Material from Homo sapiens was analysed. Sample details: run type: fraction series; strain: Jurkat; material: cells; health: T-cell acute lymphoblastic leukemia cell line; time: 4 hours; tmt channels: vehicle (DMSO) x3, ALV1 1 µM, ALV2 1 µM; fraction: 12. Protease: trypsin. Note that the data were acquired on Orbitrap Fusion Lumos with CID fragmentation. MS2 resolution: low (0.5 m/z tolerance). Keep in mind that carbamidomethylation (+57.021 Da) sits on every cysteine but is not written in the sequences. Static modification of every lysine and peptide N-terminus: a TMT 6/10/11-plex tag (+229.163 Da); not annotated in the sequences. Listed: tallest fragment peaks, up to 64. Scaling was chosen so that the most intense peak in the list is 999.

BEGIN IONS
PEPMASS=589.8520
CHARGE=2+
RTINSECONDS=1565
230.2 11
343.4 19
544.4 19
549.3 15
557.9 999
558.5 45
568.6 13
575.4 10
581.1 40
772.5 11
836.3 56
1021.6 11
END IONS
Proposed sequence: INM[+15.9949]AGAK
Est. probability: 0.80
Also possible: LNM[+15.9949]AGAK (0.10)
Observed mass: 1177.689 Da
Peak labels (first sequence): y6 at 836.3, y4-NH3 at 558.5, prec-H2O²⁺ at 581.1